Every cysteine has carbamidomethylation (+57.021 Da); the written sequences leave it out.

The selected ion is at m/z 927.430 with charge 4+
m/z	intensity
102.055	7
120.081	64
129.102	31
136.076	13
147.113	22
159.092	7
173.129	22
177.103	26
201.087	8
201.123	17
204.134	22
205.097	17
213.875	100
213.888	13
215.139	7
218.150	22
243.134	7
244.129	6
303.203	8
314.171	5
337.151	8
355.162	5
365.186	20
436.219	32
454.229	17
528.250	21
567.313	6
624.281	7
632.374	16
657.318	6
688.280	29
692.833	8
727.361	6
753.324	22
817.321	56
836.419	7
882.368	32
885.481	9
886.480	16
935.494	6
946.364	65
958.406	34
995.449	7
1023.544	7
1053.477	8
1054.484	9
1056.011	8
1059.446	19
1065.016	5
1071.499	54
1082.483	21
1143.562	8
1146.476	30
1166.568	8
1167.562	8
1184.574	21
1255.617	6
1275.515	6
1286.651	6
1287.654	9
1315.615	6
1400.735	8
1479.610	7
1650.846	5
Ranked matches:
- EGDKINEGDLIAEVETDKATVGFESLEECYM[Oxidation]AK (99%)
PTMs: oxidation on M31; Calculated monoisotopic mass: 3705.6914 Da; Bonds covered: 18 of 32; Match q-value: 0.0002; Protein's organism: Homo sapiens
Peak identities:
102.055	7	a1
120.081	64	imm. F
129.102	31	y1-H2O
136.076	13	imm. Y
147.113	22	y1
159.092	7	unknown
173.129	22	unknown
177.103	26	internal GF-CO
201.087	8	internal AE
201.123	17	y2-NH3
204.134	22	unknown
205.097	17	internal GF
213.875	100	unknown
213.888	13	unknown
215.139	7	internal LE-CO
218.150	22	y2
243.134	7	internal LE
244.129	6	internal DK
303.203	8	unknown
314.171	5	internal IAE
337.151	8	unknown
355.162	5	unknown
365.186	20	y3
436.219	32	unknown
454.229	17	unknown
528.250	21	y4
567.313	6	unknown
624.281	7	y5-CH4SO
632.374	16	unknown
657.318	6	b6
688.280	29	y5
692.833	8	b13^2
727.361	6	unknown
753.324	22	y6-CH4SO
817.321	56	y6
836.419	7	unknown
882.368	32	y7-CH4SO
885.481	9	unknown
886.480	16	unknown
935.494	6	unknown
946.364	65	y7
958.406	34	b9
995.449	7	y8-CH4SO
1023.544	7	unknown
1053.477	8	b10-H2O
1054.484	9	b10-H2O 13C
1056.011	8	b20-H2O^2
1059.446	19	y8
1065.016	5	b20^2
1071.499	54	b10
1082.483	21	y9-CH4SO
1143.562	8	unknown
1146.476	30	y9
1166.568	8	b11-H2O
1167.562	8	b11-NH3
1184.574	21	b11
1255.617	6	b12
1275.515	6	y10
1286.651	6	unknown
1287.654	9	unknown
1315.615	6	b25-H2O^2
1400.735	8	unknown
1479.610	7	y12
1650.846	5	unknown

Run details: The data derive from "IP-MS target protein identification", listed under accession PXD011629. The sample: material: SDS-PAGE gel band of immunoprecipitate; treatment: immunoprecipitation with monoclonal antibody; extract: antibody pull-down, in-gel digest. The peptides result from digestion with trypsin. MS2 fragmentation method: HCD.